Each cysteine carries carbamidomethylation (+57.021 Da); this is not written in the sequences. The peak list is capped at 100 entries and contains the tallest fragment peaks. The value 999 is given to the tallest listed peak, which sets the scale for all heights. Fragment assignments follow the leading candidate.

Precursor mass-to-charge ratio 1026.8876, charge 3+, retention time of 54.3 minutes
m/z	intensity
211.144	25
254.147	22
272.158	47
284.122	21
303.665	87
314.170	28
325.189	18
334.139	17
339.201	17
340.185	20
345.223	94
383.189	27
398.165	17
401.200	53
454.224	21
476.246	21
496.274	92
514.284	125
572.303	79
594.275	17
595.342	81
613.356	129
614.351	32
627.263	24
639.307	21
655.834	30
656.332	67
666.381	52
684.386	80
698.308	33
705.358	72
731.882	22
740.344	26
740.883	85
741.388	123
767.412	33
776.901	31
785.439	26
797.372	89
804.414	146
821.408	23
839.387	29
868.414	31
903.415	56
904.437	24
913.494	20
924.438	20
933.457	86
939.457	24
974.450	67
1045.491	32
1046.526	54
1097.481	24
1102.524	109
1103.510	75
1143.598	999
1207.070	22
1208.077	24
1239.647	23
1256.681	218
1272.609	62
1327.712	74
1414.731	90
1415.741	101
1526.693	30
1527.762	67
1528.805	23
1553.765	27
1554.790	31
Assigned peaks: 345.22 -> y3 +AVR, 804.41 -> y8, 933.46 -> y9 +E, 1046.53 -> y10 +L, 1143.60 -> y11 +P, 572.30 -> y11^2, 1256.68 -> y12 +L, 1327.71 -> y13 +A, 1414.73 -> y14 +S, 272.16 -> b3 +TVA, 401.20 -> b4 +E, 514.28 -> b5 +L, 613.36 -> b6 +V, 684.39 -> b7 +A, 785.44 -> b8 +T, 913.49 -> b9 +Q, 1239.65 -> y12-NH3, 254.15 -> b3-H2O, 383.19 -> b4-H2O, 496.27 -> b5-H2O, 595.34 -> b6-H2O, 666.38 -> b7-H2O, 211.14 -> LP internal, 284.12 -> PAD internal, 314.17 -> AEL internal, 340.19 -> PLE internal, 398.17 -> NPAD internal, 454.22 -> PADVA internal, 1415.74 -> y14 M+1
Proposed sequence: TVAELVATQNPADVAALSALPLEGSTVDAVR (moderate, 75%); alternatively TVAELVATQNPADVAALSALPLDGTTVDAVR (very low, 10%)
Precursor neutral mass: 3077.641 Da

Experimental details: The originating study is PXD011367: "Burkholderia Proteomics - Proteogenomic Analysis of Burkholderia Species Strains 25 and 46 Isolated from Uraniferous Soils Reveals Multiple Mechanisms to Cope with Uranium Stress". The origin of the sample is Burkholderia sp. H5.7(2011). Sample conditions: strain: SRS-46; genome: SAMN08567954; material: cells; treatment: uranyl nitrate; dose: 1000 µM uranium; time: 1 day; medium: 4 M medium with 0.04% yeast extract. Peptides were produced with trypsin as the protease. Mass spectrometer used: Q Exactive.